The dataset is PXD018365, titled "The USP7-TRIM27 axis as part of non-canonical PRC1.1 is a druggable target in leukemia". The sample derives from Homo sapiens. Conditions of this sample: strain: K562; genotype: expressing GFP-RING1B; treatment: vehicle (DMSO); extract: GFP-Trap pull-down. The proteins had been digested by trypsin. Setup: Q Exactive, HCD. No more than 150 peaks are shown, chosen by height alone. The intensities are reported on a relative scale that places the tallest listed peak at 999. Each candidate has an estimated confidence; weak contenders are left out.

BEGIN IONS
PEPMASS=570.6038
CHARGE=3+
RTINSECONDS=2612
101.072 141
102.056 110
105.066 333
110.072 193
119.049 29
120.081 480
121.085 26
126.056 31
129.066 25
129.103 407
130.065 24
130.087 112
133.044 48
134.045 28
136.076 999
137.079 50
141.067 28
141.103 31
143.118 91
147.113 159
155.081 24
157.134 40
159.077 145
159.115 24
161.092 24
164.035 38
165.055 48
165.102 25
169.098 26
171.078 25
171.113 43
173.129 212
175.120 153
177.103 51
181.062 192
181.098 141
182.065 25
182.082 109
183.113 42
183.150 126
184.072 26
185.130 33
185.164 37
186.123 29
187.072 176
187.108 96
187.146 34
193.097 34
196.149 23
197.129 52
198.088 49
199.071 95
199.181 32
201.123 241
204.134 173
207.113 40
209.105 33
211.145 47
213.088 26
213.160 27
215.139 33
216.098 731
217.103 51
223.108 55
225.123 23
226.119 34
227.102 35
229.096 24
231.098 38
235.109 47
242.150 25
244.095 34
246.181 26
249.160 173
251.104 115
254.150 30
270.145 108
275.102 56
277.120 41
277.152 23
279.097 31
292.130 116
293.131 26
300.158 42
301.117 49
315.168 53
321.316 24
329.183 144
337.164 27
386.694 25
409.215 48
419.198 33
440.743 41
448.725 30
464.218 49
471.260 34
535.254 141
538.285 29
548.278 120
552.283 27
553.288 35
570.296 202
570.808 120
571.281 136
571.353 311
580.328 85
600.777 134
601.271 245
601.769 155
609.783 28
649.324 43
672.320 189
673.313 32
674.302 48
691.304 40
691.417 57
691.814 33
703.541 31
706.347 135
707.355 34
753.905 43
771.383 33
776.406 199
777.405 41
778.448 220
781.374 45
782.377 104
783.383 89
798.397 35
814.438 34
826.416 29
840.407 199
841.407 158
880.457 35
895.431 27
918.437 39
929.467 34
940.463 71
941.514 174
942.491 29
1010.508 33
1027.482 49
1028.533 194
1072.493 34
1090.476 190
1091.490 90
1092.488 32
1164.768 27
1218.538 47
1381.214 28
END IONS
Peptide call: SQLYQGDFVHAMEGK
Estimated probability: 0.99
Other candidates: none
Mods: none
Monoisotopic mass: 1708.7879 Da
Backbone bonds with an ion: 10 of 14
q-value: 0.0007
Source protein: Lysine-specific demethylase 2B (KDM2B, Q8NHM5)
Taxon: Homo sapiens
Residues the ladder does not order: S1-Q2, Q5-D7, M12-E13
Fragment assignments:
- 147.113: y1
- 204.134: y2
- 464.218: y4
- 535.254: y5
- 672.320: y6
- 771.383: y7
- 918.437: y8
- 609.783: y11^2
- 691.304: y12^2
- 216.098: b2
- 329.183: b3
- 129.103: y1-H2O
- 130.087: y1-NH3
- 186.123: y2-H2O
- 187.108: y2-NH3
- 315.168: y3-H2O
- 1072.493: y10-H2O
- 600.777: y11-H2O^2
- 601.271: y11-NH3^2
- 198.088: b2-H2O
- 199.071: b2-NH3
- 301.117: internal QGD
- 101.072: imm(Q)
- 102.056: imm(E)
- 110.072: imm(H)
- 120.081: imm(F)
- 136.076: imm(Y)
- 121.085: imm(F)+i
- 137.079: imm(Y)+i
- 217.103: b2+i
- 601.769: y11-NH3^2+i